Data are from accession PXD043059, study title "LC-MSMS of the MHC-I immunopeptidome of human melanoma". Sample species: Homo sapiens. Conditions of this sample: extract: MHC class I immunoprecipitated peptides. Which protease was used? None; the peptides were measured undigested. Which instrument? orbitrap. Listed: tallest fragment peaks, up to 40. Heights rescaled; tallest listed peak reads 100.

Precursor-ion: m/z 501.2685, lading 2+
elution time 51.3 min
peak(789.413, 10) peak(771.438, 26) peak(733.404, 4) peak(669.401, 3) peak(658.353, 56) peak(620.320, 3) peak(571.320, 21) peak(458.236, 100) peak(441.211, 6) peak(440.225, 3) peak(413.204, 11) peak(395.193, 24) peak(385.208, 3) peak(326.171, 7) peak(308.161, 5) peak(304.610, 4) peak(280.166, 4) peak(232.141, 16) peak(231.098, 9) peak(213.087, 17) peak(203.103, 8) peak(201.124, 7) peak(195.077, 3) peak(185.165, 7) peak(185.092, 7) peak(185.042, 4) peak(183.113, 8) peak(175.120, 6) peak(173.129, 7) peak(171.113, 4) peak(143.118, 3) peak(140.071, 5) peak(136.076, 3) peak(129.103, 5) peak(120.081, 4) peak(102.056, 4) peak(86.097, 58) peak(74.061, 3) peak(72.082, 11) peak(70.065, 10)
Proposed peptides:
#1 ETLSLPEGR (prob. 99%)
Chemical formula: C42H72N12O16 | Calculated mass: 1000.5189 Da | Error: +3.5 ppm | Bond coverage: 6 of 8 | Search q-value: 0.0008 | Source protein: Glycogenin-2 (GYG2, O15488) | Residues: 365-373 | Protein's organism: Homo sapiens
Peak labels: 458.236 = y4, 86.097 = imm(L/I), 658.353 = y6, 771.438 = y7, 571.320 = y5, 213.087 = b2-H2O, 232.141 = y2, 413.204 = b4-H2O, 70.065 = imm(P), 231.098 = b2, 183.113 = internal LS-H2O, 203.103 = a2, 326.171 = b3-H2O, 173.129 = internal LS-CO, 201.124 = internal LS, 175.120 = y1, 441.211 = y4-NH3, 102.056 = a1, 440.225 = y4-H2O, 74.061 = imm(T)